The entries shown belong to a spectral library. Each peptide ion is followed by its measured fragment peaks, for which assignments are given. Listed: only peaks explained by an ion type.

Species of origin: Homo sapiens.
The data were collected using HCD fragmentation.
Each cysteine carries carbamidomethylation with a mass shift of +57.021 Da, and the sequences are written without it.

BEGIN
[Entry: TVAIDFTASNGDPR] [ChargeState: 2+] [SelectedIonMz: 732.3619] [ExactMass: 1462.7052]
       m/e  intensity Annotation
--------------------------------
   157.134          9 int. AI-28
   173.129         34         a2
   175.119          6         y1
   185.129          3    int. AI
   201.124         30         b2
   255.145          2      y2-17
   272.173        100         y2
   300.157          7   int. AID
   357.252          4         a4
   385.247          2         b4
   387.195          2         y3
   444.223          2         y4
   500.271          5         b5
   558.266          4         y5
   629.331          2      b6-18
   645.295         13         y6
   716.336         12         y7
   730.374          2      b7-18
   801.420          3      b8-18
   817.382         16         y8
   964.451          9         y9
  1079.474         19        y10
  1192.559          8        b12
  1263.603          9        y12
END
How sure: 0.99

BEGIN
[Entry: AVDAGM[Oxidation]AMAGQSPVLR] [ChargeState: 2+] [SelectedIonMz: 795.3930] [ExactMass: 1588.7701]
       m/e  intensity Annotation
--------------------------------
   143.118         39         a2
   171.113         12         b2
   175.119         49         y1
   276.101         24 int. AGM[Oxidation]
   286.139         29         b3
   288.203         14         y2
   391.127         10 int. DAGM[Oxidation]
   484.324         32         y4
   571.358         50         y5
   699.415         12         y6
   756.436         96         y7
   827.473        100         y8
   958.513         78         y9
  1029.545         61        y10
END
How sure: 0.99

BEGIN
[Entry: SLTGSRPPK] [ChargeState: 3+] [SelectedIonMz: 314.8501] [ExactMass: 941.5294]
       m/e  intensity Annotation
--------------------------------
   129.102          4      y1-18
   131.081          8 int. TG-28
   147.112          2         y1
   159.076         10    int. TG
   173.128        100         a2
   201.123         11         b2
   226.154          2      y2-18
   244.165          5         y2
   301.162          8   int. GSR
   308.846          6 parent-18(3+)
   321.189         11     y6(2+)
   341.220         11         y3
   362.708         15  y7-18(2+)
   371.713         46     y7(2+)
   402.208          8  int. TGSR
   419.250          3  y8-18(2+)
   497.319          4         y4
   566.342          3      y5-18
   584.351         24         y5
   623.364          5      y6-18
   641.372         44         y6
   742.418          5         y7
END
How sure: 0.99